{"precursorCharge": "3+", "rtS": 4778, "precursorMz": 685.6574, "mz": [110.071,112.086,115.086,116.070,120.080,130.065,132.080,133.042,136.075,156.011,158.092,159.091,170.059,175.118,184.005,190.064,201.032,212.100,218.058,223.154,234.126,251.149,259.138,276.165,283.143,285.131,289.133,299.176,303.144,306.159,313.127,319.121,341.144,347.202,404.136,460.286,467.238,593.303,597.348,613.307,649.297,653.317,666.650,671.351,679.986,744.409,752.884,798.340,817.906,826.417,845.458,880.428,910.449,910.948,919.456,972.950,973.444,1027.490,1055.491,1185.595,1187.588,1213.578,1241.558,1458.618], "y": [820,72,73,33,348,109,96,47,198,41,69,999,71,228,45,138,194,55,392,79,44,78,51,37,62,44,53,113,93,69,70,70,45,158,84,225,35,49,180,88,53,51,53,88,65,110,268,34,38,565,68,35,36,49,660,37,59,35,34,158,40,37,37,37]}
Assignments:
175.12  y1
276.17  y2
347.20  y3
460.29  y4
597.35  y5
299.18  y5^2
744.41  y6
845.46  y7
1185.60  y10
593.30  y10^2
671.35  y11^2
752.88  y12^2
826.42  y13^2
919.46  y14^2
613.31  y14^3
666.65  y15^3
218.06  b2
404.14  b3
1458.62  b11
798.34  b12^2
158.09  y1-NH3
259.14  y2-NH3
817.91  y13-NH3^2
910.45  y14-H2O^2
910.95  y14-NH3^2
190.06  a2
679.99  parent-NH3^3
212.10  int. PN
223.15  int. HL-CO
251.15  int. HL
285.13  int. FH
341.14  int. PNE
467.24  int. FYR
653.32  int. WFYR
110.07  imm. H
112.09  imm. R-NH3
120.08  imm. F
133.04  imm. C(cam)
136.08  imm. Y
159.09  imm. W
Call: GC[+57.0215]WFYRPNETFHLATR 99%
Molecular formula: C94H131N27O24S | Calculated monoisotopic mass: 2053.9581 Da | Precursor error: -3.8 ppm | Share of listed intensity explained: 82% | Source protein: Protein polybromo-1 (PBRM1, Q86U86) | Peptide ends: one end was not made by the enzyme | Residues whose order the peaks leave open: P7-E9

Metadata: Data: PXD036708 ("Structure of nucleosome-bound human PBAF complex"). Sample origin: Homo sapiens. The sample: strain: Expi293F; material: purified recombinant PBAF complex bound to acetylated nucleosome; treatment: DSS cross-linking with ADP-BeF3. Protease: trypsin. MS2 spectra: HCD, acquired on Q Exactive.